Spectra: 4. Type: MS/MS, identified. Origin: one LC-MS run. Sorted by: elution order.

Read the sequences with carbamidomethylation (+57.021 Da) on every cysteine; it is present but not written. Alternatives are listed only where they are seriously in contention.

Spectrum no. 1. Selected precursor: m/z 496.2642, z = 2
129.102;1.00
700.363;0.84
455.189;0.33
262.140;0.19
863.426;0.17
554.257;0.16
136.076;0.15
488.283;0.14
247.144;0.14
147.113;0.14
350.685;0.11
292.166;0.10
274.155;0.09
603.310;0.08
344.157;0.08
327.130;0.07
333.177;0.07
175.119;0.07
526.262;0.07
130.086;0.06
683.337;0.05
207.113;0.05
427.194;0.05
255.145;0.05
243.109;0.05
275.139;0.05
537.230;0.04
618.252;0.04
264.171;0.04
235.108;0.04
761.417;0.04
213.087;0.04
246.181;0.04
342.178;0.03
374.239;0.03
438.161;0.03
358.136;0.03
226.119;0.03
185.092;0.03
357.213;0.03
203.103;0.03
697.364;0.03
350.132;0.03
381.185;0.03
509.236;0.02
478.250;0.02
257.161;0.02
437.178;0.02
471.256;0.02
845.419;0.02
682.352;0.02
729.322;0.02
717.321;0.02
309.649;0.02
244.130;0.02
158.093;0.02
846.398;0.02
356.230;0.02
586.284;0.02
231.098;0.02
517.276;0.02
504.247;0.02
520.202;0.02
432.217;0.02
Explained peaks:
| m/z | ion |
|---|---|
| 147.113 | y1 |
| 246.181 | y2 |
| 374.239 | y3 |
| 488.283 | y4 |
| 603.310 | y5 |
| 700.363 | y6 |
| 350.685 | y6²⁺ |
| 863.426 | y7 |
| 432.217 | y7²⁺ |
| 292.166 | b2 |
| 504.247 | b4 |
| 309.649 | b5²⁺ |
| 845.419 | b7 |
| 129.102 | y1-H2O |
| 130.086 | y1-NH3 |
| 356.230 | y3-H2O |
| 357.213 | y3-NH3 |
| 471.256 | y4-NH3 |
| 586.284 | y5-NH3 |
| 682.352 | y6-H2O |
| 683.337 | y6-NH3 |
| 846.398 | y7-NH3 |
| 274.155 | b2-H2O |
| 275.139 | b2-NH3 |
| 729.322 | b6-NH3 |
| 264.171 | a2 |
| 185.092 | int PD-CO |
| 213.087 | int PD |
| 243.109 | int NQ |
| 327.130 | int PDN |
| 342.178 | int NQV |
| 358.136 | int DNQ |
| 455.189 | int PDNQ |
| 554.257 | int PDNQV |
| 136.076 | imm(Y) |
Match: KYPDNQVK
Match probability: 99%
Modifications: none; Mass error: +0.4 ppm

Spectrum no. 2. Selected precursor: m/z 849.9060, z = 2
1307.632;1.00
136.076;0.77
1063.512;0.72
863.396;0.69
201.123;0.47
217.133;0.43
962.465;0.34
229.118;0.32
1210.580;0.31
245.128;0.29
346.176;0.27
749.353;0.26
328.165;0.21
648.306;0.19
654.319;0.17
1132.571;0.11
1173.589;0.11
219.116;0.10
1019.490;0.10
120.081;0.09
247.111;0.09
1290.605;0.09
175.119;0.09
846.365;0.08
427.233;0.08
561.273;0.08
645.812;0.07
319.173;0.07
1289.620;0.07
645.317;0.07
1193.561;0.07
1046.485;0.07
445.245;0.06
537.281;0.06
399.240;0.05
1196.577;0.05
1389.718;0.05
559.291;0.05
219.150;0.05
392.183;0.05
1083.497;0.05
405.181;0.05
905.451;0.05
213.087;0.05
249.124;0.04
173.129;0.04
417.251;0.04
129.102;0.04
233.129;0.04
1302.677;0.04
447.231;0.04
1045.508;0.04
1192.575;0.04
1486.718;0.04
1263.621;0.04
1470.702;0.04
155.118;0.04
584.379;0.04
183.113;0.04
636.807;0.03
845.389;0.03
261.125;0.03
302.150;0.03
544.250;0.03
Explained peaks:
| m/z | ion |
|---|---|
| 175.119 | y1 |
| 319.173 | y3 |
| 447.231 | y4 |
| 561.273 | y5 |
| 648.306 | y6 |
| 749.353 | y7 |
| 863.396 | y8 |
| 962.465 | y9 |
| 1063.512 | y10 |
| 1210.580 | y11 |
| 1307.632 | y12 |
| 654.319 | y12²⁺ |
| 1470.702 | y13 |
| 229.118 | b2 |
| 392.183 | b3 |
| 544.250 | y5-NH3 |
| 845.389 | y8-H2O |
| 846.365 | y8-NH3 |
| 1045.508 | y10-H2O |
| 1046.485 | y10-NH3 |
| 1192.575 | y11-H2O |
| 1193.561 | y11-NH3 |
| 1289.620 | y12-H2O |
| 1290.605 | y12-NH3 |
| 645.317 | y12-H2O²⁺ |
| 645.812 | y12-NH3²⁺ |
| 201.123 | a2 |
| 217.133 | int PF-CO |
| 233.129 | int YP-CO |
| 245.128 | int PF |
| 249.124 | int FT |
| 261.125 | int YP |
| 328.165 | int PFT-H2O |
| 346.176 | int PFT |
| 445.245 | int PFTV |
| 559.291 | int PFTVN |
| 120.081 | imm(F) |
| 136.076 | imm(Y) |
Match: DLYPFTVNTSNQGSR
Match probability: 99%
Modifications: none; Mass error: -2.0 ppm

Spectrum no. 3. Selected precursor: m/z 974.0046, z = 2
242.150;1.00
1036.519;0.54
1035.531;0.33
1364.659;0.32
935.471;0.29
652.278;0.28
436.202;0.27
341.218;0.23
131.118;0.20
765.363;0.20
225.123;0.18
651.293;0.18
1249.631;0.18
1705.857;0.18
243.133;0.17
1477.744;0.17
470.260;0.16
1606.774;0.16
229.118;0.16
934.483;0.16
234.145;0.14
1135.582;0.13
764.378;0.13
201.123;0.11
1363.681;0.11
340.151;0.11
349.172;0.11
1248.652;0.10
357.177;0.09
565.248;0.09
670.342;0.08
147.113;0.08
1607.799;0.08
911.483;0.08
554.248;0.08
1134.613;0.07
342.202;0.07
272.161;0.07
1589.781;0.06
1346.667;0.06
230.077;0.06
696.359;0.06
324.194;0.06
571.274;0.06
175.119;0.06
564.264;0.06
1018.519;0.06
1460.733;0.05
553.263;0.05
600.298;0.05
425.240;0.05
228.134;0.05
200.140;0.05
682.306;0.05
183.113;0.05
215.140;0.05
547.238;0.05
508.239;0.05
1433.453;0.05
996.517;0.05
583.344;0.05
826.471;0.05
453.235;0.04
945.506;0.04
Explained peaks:
| m/z | ion |
|---|---|
| 147.113 | y1 |
| 234.145 | y2 |
| 349.172 | y3 |
| 436.202 | y4 |
| 565.248 | y5 |
| 652.278 | y6 |
| 765.363 | y7 |
| 935.471 | y9 |
| 1036.519 | y10 |
| 1135.582 | y11 |
| 1249.631 | y12 |
| 1364.659 | y13 |
| 1477.744 | y14 |
| 1606.774 | y15 |
| 1705.857 | y16 |
| 242.150 | b2 |
| 341.218 | b3 |
| 470.260 | b4 |
| 583.344 | b5 |
| 911.483 | b8 |
| 547.238 | y5-H2O |
| 225.123 | b2-NH3 |
| 324.194 | b3-NH3 |
| 453.235 | b4-NH3 |
| 183.113 | int VT-H2O |
| 200.140 | int QV-CO |
| 201.123 | int VT |
| 215.140 | int EL-CO |
| 228.134 | int QV |
| 229.118 | int VE |
| 230.077 | int DN |
| 243.133 | int EL |
| 272.161 | int TGL |
| 342.202 | int VEL |
| 357.177 | int QVE |
Match: LQVELDNVTGLLSQ[Deamidated]SDSK
Match probability: 95%
Modifications: deamidation on Q14; Mass error: +5.3 ppm

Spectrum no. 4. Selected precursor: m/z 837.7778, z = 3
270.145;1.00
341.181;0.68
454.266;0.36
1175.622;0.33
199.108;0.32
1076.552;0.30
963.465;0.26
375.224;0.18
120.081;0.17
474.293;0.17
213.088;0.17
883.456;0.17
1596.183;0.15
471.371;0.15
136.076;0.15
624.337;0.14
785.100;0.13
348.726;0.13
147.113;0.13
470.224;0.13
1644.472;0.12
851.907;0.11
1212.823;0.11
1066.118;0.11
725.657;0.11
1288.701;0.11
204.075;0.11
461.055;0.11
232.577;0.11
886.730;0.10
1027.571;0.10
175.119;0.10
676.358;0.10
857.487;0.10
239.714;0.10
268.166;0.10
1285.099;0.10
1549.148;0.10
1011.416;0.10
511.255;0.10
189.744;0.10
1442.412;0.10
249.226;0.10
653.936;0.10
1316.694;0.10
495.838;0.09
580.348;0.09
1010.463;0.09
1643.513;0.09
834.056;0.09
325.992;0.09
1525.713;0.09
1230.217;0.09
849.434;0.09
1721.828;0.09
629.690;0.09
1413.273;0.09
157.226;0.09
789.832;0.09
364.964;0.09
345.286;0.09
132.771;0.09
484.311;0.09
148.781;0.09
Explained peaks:
| m/z | ion |
|---|---|
| 147.113 | y1 |
| 375.224 | y3 |
| 474.293 | y4 |
| 676.358 | y6 |
| 963.465 | y9 |
| 1076.552 | y10 |
| 1175.622 | y11 |
| 1288.701 | y12 |
| 199.108 | b2 |
| 270.145 | b3 |
| 341.181 | b4 |
| 454.266 | b5 |
| 624.337 | b7-H2O |
| 213.088 | int DP |
| 268.166 | int PAV |
| 580.348 | int PAVQAI |
Match: [Acetyl]-GVAALTSDPAVQAIVLDTASDVLDK
Match probability: 99%
Modifications: acetylation on the N-terminus; Mass error: +0.0 ppm

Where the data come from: The origin of the sample is Homo sapiens. Recorded for this sample: clinical group: histologically normal; time: adult; material: natural killer cells; extract: SDS-PAGE gel protein fractionation; method: gel fractionation, LTQ Orbitrap Elite; fraction: 04. Protein digestion was performed with trypsin. Fragmented by HCD.